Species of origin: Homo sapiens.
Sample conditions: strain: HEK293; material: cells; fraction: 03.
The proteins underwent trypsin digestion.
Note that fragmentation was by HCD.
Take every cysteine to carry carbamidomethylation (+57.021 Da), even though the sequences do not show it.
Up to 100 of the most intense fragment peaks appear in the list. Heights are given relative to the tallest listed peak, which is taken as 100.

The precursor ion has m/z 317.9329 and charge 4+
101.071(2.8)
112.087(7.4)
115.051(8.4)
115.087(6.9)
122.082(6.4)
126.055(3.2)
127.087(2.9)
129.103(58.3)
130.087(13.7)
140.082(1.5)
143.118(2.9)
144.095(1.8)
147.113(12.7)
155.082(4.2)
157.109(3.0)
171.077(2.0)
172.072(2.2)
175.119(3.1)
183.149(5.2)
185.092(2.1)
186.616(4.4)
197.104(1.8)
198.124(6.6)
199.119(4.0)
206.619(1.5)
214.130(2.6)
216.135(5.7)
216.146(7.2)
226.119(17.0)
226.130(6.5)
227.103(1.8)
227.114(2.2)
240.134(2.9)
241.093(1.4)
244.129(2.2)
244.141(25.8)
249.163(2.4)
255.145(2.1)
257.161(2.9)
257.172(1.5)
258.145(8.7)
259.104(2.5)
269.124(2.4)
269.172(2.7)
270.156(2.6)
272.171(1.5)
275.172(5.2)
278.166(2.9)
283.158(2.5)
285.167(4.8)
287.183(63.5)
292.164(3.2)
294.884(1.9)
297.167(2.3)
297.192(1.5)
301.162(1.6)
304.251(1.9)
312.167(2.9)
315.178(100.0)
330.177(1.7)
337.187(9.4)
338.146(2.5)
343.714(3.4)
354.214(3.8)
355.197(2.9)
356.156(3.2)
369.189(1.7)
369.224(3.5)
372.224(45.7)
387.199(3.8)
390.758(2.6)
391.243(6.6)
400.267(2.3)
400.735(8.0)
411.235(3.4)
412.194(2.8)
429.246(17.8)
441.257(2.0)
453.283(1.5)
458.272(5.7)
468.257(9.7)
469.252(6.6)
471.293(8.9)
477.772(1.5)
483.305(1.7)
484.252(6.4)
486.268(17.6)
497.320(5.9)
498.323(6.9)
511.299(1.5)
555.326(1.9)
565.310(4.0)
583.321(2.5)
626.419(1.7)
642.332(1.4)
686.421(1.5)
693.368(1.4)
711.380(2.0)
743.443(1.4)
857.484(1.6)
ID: RSAPGGGSKVPQK
Assignment confidence: 99%
Chemical formula: C53H93N19O17
Mass error: +2.2 ppm
Intensity explained: 72%
Cleavages seen: 10 of 12
Residues the ladder does not order: R1-S2, S8-K9
Ions assigned: immonium Q 101.071, immonium R-NH3 112.087, internal-GG 115.051, internal-PG-CO 127.087, y1-H2O 129.103, y1-NH3 130.087, y1 147.113, internal-PG 155.082, internal-GGG 172.072, y3 2+ 186.616, internal-PQ-CO 198.124, b4 2+ 206.619, internal-SK 216.135, a2 216.146, internal-PQ 226.119, b2-H2O 226.130, b2-NH3 227.114, b2 244.141, y2-H2O 257.161, y2-NH3 258.145, internal-GGGS 259.104, internal-PGGG 269.124, y2 275.172, a3 287.183, b3-H2O 297.167, b3 315.178, internal-GGSK 330.177, y6 2+ 343.714, y3-H2O 354.214, y3-NH3 355.197, internal-PGGGS 356.156, y3 372.224, y8 2+ 400.735, y9 2+ 429.246, a5 441.257, y4-H2O 453.283, b5 469.252, y4 471.293, y10 2+ 477.772, internal-PGGGSK 484.252, y6 686.421, y7 743.443, y9 857.484